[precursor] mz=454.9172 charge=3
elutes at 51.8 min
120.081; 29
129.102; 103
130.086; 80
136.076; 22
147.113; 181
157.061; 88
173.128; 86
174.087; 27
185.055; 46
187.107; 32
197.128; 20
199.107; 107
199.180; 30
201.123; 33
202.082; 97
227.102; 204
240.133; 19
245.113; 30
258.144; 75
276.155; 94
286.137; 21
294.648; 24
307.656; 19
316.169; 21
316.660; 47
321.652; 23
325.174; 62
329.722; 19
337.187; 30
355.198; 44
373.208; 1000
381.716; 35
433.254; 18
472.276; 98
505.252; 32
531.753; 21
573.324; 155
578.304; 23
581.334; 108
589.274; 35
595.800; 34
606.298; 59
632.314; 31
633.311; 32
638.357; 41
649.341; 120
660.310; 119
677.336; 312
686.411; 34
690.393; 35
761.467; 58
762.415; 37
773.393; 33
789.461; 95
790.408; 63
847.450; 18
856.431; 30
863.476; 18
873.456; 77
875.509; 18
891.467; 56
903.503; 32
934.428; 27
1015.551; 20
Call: SNFRTAITVPEK
Confidence: firm, 99%
Also possible: none close
Formula: C60H99N17O19 | Monoisotopic mass: 1361.7303 Da | Mass error: -0.4 ppm | Intensity explained: 78% | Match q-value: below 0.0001 | Source protein: Transcriptional activator protein Pur-beta isoform X1 (LOC113496196, A0A7E5VS67) | Position in protein: 229-240 | Organism: Trichoplusia ni
Peaks accounted for:
- y3, 373.208
- b6, 677.336
- PE internal, 227.102
- y1, 147.113
- y5, 573.324
- a6, 649.341
- b6-NH3, 660.310
- y10++, 581.334
- PE-CO internal, 199.107
- y1-H2O, 129.102
- y4, 472.276
- b2, 202.082
- y2, 276.155
- TV-CO internal, 173.128
- y1-NH3, 130.086
- b8-H2O, 873.456
- y2-H2O, 258.144
- b5, 606.298
- b8, 891.467
- b2-NH3, 185.055
- y3-H2O, 355.198
- y11++, 638.357
- b5-NH3, 589.274
- y6, 686.411
- b7-NH3, 773.393
- TV internal, 201.123
- y3++, 187.107
- b4, 505.252
- imm(F), 120.081
- a2, 174.087
- b5-H2O++, 294.648
- a5, 578.304
- VP internal, 197.128
- a8, 863.476

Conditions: Source organism: Trichoplusia ni. Sample details: strain: High Five cells; material: purified recombinant human UBR4/KCMF1/CALM1 complex with copurified insect proteins; extract: HisTrap affinity and size-exclusion purification. The digestion used trypsin. Instrument and fragmentation method: Orbitrap Exploris 480, HCD.